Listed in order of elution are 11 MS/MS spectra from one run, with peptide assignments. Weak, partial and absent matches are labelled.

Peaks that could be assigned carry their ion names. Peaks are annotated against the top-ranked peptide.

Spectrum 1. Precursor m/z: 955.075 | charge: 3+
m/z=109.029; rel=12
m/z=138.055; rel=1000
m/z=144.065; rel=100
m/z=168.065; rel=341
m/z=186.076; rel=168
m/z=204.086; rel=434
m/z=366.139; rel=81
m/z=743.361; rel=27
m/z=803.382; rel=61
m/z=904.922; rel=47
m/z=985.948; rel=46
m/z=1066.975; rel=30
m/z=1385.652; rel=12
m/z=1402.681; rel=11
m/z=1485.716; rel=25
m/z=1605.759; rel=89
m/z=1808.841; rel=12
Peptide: no confident match

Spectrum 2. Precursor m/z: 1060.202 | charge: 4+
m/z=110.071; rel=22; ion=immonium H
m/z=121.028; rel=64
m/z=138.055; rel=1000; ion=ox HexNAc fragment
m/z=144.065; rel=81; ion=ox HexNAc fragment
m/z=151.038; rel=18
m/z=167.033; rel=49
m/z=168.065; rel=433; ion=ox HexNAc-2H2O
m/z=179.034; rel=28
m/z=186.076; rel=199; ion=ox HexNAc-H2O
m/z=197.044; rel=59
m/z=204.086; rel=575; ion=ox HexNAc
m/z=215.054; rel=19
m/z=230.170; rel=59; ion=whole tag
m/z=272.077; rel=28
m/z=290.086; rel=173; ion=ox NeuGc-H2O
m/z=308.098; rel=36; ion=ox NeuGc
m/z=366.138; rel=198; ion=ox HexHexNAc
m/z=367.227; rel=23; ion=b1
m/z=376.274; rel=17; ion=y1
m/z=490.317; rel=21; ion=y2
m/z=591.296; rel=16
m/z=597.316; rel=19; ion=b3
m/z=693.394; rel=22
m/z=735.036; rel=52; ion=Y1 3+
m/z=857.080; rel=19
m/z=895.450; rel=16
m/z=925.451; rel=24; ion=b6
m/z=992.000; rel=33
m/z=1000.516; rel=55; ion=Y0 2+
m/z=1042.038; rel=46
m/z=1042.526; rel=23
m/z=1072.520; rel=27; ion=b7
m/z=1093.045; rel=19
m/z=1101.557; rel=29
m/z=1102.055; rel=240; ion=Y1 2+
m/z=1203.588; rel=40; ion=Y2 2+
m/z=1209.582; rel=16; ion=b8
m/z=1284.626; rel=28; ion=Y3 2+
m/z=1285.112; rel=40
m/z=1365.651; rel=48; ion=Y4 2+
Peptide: [TMT6plex]-HTEQAEFHVSDN[Glycan:HexNAc4Hex5NeuGc2]K[TMT6plex] selected as M+1
Posterior probability: 90%
Molecular formula: C165[13C]8H272N28[15N]2O91
Share of listed intensity explained: 87%
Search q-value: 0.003
Order not shown by the fragments: T2-E3, Q4-E6, V9-D11

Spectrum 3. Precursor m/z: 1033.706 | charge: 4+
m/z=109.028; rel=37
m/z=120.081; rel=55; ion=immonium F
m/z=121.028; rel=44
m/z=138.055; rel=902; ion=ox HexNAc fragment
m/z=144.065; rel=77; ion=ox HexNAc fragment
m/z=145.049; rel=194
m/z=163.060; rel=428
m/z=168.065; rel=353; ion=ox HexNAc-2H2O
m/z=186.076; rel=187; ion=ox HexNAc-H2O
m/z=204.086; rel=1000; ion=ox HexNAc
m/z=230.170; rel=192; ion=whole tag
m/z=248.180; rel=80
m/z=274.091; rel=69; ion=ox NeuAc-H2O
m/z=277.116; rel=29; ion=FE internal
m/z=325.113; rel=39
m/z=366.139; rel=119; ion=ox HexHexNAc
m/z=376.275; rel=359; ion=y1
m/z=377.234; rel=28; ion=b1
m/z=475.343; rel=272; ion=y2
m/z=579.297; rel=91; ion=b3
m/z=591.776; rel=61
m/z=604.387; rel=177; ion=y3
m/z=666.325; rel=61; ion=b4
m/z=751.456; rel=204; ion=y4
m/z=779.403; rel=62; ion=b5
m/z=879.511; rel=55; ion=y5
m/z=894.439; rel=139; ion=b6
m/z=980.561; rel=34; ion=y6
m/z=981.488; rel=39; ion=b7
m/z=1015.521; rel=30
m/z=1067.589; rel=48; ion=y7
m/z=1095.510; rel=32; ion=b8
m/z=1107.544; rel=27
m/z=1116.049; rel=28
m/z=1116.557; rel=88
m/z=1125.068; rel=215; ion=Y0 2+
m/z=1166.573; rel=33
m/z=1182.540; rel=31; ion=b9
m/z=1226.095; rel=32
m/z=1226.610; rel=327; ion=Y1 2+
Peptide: [TMT6plex]-FSDSLDSNSSTQFEVK[TMT6plex] with an N-glycan of about 1882 Da, composition not settled, taking the precursor as the M+1 isotope peak
Posterior probability: 90%

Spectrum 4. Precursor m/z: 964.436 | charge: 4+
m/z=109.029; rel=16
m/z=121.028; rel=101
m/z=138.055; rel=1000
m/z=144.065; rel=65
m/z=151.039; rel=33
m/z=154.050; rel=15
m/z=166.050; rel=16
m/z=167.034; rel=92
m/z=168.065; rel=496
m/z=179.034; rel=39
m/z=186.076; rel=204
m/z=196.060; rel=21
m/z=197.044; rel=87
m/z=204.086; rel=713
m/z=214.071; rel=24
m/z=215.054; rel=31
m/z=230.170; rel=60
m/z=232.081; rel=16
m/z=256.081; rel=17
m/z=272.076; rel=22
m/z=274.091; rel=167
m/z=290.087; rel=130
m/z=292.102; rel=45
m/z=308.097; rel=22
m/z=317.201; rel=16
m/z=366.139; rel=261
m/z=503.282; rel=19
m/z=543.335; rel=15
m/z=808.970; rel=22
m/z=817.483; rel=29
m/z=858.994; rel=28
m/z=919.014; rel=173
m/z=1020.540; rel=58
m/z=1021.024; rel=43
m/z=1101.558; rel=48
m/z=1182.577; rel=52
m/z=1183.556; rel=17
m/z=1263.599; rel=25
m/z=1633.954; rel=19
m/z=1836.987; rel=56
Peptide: unassigned

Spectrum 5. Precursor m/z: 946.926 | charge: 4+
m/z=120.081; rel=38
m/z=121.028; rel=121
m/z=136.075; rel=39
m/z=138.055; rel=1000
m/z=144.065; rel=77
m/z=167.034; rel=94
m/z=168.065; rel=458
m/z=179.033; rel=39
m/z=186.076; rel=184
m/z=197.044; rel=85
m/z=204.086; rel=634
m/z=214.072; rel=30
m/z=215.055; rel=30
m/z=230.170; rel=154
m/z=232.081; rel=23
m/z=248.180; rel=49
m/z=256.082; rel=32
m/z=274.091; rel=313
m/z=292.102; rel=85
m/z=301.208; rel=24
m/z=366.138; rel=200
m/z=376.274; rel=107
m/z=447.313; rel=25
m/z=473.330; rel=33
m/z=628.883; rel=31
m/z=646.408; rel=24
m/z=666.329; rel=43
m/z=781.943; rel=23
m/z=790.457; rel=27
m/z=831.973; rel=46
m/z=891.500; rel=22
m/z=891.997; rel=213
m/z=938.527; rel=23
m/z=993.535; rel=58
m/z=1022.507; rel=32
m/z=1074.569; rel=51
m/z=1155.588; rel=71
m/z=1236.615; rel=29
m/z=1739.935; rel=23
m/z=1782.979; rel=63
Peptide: unassigned

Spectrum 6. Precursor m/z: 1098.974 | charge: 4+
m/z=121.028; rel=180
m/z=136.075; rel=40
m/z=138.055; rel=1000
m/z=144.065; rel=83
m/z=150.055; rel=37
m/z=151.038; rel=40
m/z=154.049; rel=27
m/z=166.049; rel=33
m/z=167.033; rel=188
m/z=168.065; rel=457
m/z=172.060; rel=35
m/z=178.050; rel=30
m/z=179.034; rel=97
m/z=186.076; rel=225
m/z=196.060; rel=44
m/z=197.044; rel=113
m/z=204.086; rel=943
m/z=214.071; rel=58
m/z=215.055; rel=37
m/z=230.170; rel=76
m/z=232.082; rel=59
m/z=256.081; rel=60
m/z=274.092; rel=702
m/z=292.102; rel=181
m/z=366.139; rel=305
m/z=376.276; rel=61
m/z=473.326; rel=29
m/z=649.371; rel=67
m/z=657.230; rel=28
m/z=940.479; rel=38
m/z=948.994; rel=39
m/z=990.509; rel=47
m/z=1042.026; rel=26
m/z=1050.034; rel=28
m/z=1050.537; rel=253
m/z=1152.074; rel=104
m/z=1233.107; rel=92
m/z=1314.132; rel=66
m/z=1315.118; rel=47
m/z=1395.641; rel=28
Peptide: not identified

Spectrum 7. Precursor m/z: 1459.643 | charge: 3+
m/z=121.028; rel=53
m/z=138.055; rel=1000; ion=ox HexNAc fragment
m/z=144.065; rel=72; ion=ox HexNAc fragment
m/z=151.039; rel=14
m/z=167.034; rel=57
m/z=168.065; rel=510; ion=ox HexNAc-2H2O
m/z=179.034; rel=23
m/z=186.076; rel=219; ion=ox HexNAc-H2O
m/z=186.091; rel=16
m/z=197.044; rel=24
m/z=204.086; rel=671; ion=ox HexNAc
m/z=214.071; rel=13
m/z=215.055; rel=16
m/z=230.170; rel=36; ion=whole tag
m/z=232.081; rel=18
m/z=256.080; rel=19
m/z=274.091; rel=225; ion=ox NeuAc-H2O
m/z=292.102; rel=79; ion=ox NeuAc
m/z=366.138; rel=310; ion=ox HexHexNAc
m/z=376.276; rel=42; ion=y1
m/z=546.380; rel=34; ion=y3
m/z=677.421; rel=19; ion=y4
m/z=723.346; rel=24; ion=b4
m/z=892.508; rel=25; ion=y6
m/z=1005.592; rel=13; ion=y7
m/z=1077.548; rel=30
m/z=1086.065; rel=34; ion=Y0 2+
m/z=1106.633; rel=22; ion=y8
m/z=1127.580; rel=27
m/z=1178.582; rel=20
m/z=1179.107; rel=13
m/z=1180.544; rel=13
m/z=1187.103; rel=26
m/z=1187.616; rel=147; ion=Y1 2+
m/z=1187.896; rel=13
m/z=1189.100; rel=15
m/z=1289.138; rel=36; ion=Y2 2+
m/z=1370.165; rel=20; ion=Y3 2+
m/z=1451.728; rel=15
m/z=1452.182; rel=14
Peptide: [TMT6plex]-SNYELN[Glycan:HexNAc4Hex5NeuAc2]DTLSQMGIK[TMT6plex] selected as M+1
Posterior probability: 90%
Molecular formula: C172[13C]8H293N27[15N]2O92S
Share of listed intensity explained: 89%
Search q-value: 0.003
Order not shown by the fragments: S1-E4, L5-D7, S10-Q11, G13-I14

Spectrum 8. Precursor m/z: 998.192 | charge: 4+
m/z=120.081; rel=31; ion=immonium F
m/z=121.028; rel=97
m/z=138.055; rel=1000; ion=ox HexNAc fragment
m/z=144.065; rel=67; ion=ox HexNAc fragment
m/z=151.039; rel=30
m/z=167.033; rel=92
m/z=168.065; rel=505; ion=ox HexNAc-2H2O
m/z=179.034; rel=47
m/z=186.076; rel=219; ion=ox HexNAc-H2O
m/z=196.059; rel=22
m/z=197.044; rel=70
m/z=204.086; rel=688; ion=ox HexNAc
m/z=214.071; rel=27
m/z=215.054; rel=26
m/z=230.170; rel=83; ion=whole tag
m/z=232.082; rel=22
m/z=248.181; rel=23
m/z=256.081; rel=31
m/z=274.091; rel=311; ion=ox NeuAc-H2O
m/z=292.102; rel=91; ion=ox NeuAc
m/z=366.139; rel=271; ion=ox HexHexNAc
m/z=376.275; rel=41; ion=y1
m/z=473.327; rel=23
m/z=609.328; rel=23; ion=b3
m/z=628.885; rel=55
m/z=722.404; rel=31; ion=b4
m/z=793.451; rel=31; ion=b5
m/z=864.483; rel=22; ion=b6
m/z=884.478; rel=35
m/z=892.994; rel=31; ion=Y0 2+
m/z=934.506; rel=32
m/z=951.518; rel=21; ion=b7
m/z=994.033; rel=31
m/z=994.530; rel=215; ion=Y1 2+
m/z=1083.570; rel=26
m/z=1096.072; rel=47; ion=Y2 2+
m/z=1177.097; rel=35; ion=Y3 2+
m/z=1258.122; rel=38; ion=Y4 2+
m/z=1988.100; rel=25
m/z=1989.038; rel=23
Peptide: [TMT6plex]-TFMLAASWN[Glycan:HexNAc4Hex5NeuAc2]GTK[TMT6plex]
Posterior probability: 90%
Molecular formula: C160[13C]8H267N23[15N]2O82S
Share of listed intensity explained: 84%
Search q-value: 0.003
Order not shown by the fragments: T1-M3, W8-T11

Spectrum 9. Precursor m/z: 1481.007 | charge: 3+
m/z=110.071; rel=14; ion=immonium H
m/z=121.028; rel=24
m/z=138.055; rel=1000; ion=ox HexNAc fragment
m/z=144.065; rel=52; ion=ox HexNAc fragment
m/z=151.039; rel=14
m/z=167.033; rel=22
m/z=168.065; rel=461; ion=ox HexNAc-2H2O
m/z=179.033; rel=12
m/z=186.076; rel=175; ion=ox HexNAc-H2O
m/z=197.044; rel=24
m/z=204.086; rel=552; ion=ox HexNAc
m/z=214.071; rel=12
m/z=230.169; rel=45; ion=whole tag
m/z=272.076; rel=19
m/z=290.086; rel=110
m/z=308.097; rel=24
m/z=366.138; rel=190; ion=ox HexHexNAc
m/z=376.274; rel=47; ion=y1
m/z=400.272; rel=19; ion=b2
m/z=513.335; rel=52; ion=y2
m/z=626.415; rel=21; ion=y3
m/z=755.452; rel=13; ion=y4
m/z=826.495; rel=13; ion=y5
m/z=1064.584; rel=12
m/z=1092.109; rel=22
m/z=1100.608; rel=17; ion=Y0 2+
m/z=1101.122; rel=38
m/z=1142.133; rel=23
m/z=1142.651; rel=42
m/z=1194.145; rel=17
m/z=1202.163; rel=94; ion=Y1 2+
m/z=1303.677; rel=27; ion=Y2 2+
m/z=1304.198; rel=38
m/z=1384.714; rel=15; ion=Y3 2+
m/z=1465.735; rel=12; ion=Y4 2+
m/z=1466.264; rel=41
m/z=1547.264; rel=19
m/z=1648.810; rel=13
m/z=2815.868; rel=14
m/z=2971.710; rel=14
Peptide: [TMT6plex]-GLGFNLTELAEAEIHK[TMT6plex] carrying about 2239 Da of N-glycan of unsettled composition, taking the precursor as the M+2 isotope peak
Posterior probability: 90%

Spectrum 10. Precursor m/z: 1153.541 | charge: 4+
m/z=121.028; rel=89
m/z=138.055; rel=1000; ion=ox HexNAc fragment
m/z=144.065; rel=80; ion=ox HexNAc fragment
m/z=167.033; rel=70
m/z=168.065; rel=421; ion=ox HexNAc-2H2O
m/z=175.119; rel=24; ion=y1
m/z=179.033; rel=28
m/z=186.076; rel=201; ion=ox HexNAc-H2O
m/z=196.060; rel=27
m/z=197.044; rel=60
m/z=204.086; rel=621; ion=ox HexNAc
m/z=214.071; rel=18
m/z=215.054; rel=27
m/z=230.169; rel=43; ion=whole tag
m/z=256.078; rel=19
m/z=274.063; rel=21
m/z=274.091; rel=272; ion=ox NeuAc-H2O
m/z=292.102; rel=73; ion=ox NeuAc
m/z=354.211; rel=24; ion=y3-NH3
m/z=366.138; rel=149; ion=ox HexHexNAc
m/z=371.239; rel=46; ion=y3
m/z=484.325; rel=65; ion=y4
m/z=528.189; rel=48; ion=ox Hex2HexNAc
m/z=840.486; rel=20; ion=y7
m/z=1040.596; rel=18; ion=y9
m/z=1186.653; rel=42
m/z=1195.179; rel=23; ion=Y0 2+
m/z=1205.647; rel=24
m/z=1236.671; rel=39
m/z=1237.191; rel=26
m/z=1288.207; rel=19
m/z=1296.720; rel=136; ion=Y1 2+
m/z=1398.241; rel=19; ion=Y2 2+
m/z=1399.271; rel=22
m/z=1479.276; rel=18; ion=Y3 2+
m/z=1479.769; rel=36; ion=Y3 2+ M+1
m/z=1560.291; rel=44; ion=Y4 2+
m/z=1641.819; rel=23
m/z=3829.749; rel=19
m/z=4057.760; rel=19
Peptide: [TMT6plex]-VTNETLTLTFTVLQDIPVR plus an N-glycan near 2222 Da; its composition is open
Posterior probability: 90%

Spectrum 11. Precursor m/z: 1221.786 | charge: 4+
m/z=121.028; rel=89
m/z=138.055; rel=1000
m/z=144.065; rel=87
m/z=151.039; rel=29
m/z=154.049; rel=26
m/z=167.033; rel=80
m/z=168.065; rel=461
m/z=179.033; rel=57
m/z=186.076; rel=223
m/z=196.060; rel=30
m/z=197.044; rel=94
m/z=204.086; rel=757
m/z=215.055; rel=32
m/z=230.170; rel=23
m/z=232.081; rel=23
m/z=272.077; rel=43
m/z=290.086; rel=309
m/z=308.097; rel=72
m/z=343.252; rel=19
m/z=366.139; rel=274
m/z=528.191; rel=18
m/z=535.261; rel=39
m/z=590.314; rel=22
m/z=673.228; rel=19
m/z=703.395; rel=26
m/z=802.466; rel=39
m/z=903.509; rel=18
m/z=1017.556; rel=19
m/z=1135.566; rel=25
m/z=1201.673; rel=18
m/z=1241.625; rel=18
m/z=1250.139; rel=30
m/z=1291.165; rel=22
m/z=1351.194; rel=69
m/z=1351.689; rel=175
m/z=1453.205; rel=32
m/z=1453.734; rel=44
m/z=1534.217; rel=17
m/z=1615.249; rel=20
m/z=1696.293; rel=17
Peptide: not identified

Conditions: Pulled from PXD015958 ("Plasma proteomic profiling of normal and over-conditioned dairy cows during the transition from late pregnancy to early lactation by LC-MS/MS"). The specimen is from Bos taurus. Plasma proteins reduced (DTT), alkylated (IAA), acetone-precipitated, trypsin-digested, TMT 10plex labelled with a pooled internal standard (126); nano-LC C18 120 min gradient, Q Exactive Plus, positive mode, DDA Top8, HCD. Conditions of this sample: strain: Holstein; material: blood plasma. The digest was prepared with trypsin. Instrument of acquisition: Q Exactive Plus.